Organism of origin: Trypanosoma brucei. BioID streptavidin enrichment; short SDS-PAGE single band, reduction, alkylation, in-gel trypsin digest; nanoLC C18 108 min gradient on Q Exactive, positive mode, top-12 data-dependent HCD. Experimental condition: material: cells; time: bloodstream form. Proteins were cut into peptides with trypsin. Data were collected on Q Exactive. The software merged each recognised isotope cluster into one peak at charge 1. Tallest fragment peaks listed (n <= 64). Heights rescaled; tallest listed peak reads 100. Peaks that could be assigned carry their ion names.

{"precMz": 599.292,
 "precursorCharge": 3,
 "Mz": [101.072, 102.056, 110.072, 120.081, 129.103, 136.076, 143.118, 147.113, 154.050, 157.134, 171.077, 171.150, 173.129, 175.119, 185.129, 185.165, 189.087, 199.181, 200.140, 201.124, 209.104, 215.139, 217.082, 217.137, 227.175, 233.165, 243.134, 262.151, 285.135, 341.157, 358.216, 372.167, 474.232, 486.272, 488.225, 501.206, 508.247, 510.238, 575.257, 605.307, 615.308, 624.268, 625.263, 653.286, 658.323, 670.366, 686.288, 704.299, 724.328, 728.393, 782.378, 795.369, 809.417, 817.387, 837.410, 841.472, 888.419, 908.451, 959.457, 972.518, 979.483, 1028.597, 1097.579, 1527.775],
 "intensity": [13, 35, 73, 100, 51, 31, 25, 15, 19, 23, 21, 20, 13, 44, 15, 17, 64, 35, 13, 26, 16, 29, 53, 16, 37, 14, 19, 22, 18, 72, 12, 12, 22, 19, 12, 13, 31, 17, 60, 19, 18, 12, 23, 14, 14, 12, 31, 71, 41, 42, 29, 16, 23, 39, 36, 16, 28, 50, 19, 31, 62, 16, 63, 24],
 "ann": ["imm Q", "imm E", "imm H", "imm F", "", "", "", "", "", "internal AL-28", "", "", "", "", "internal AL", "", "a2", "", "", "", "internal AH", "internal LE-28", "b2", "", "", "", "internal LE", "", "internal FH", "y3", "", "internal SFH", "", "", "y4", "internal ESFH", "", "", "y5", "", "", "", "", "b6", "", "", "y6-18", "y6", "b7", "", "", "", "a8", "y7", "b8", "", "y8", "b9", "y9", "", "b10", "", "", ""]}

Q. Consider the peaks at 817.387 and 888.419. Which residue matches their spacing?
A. A gap of 71.032 fits alanine (A), residue mass 71.037.

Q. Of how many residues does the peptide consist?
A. 17 residues.

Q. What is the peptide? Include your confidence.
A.
- SEEVAHALAALESFHGQ, 99%

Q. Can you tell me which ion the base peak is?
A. Identity of m/z 120.081: imm F - the immonium ion of phenylalanine.

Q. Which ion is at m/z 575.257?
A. m/z 575.257 is y5: the last 5 residues (SFHGQ), charge 1+.

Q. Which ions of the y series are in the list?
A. y3, y4, y5, y6, y7, y8 and y9.

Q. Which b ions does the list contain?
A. b2, b6, b7, b8, b9 and b10.